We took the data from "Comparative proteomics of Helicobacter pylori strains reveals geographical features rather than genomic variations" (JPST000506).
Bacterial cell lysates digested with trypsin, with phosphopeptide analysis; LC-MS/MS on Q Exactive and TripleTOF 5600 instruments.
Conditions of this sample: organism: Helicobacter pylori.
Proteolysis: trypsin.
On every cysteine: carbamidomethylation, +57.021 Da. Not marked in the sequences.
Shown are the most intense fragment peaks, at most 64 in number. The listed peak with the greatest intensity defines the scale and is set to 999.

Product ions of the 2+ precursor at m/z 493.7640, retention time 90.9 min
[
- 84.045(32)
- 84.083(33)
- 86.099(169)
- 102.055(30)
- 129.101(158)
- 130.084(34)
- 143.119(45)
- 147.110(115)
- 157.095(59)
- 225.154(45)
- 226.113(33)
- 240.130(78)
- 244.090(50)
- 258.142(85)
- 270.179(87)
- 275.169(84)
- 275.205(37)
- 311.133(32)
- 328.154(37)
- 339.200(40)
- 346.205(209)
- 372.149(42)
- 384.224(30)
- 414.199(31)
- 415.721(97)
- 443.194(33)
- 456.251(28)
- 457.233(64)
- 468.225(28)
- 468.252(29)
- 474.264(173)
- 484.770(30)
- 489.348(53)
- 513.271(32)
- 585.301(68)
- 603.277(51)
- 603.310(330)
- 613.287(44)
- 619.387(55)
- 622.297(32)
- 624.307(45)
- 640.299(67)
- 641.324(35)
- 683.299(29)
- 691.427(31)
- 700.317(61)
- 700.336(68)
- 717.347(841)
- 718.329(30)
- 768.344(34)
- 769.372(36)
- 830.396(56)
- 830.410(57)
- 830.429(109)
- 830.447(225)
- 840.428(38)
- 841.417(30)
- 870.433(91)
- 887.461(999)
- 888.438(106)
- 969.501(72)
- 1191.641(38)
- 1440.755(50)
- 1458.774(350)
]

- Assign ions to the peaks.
  275.169 [y2] | 346.205 [y3] | 474.264 [y4] | 603.310 [y5] | 717.347 [y6] | 830.429 [y7] | 415.721 [y7(2+)] | 887.461 [y8] | 157.095 [b2] | 270.179 [b3] | 384.224 [b4] | 513.271 [b5] | 641.324 [b6] | 840.428 [b8] | 130.084 [y1-NH3] | 258.142 [y2-NH3] | 457.233 [y4-NH3] | 585.301 [y5-H2O] | 700.317 [y6-NH3] | 870.433 [y8-NH3] | 624.307 [b6-NH3] | 129.101 [a2] | 484.770 [prec-H2O(2+)] | 244.090 [internal NE] | 372.149 [internal NEQ] | 414.199 [internal GLNE] | 84.045 [immonium E-H2O] | 86.099 [immonium L/I] | 102.055 [immonium E]

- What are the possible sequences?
  VGLNEQAQK
Match confidence: secure, 99%
Other candidates: -